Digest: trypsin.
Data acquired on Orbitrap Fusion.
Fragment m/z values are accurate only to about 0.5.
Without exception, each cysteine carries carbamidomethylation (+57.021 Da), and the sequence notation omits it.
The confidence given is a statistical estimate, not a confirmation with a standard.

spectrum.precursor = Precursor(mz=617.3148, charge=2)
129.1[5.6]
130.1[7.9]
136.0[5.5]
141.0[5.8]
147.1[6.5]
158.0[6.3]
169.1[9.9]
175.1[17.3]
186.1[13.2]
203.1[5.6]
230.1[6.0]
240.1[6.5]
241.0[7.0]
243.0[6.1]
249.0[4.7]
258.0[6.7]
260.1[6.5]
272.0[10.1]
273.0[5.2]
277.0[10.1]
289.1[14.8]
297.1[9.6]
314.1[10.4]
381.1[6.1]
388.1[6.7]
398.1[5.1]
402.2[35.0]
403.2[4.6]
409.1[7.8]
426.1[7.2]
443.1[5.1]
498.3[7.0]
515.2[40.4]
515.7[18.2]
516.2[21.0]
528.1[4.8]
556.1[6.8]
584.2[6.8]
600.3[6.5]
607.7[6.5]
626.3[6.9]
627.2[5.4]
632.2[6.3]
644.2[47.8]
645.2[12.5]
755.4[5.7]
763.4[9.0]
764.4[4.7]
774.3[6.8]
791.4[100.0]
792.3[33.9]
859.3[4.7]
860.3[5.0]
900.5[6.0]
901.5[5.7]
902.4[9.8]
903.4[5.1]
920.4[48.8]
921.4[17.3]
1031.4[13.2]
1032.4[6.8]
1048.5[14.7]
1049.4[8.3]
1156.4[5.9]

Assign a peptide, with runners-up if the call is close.
ANQEFEILNR
Posterior probability: 0.99

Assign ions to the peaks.
y(6) (791.4) | y(7) (920.4) | y(5) (644.2) | y(4) (515.2) | y(3) (402.2) | y(6) M+1 (792.3) | y(8)-H2O^2 (515.7) | y(7) M+1 (921.4) | y(1) (175.1) | y(2) (289.1) | y(8) (1048.5) | y(8)-NH3 or a(9) (1031.4) | b(2) (186.1) | y(5) M+1 (645.2) | b(3) (314.1) | y(2)-NH3 (272.0) | b(2)-NH3 (169.1) | y(7)-H2O (902.4) | b(3)-NH3 (297.1) | y(8) M+1 (1049.4) | b(4)-NH3 (426.1) | y(4)-NH3 (498.3) | y(5)-H2O (626.3) | y(6)-NH3 (774.3) | b(4) (443.1) | y(3) M+1 (403.2)

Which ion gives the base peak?
Ion y(6) is the peak at m/z 791.4: the last 6 residues (FEILNR), charge 1+.

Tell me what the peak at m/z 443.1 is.
m/z: 443.1 | Ion: b(4) | Description: the first 4 residues (ANQE), charge 1+

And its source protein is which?
Calcium-translocating P-type ATPase, PMCA-type (Tery_4809, Q10VG7), residues 99 to 108.

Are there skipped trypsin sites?
Missed cleavages: none.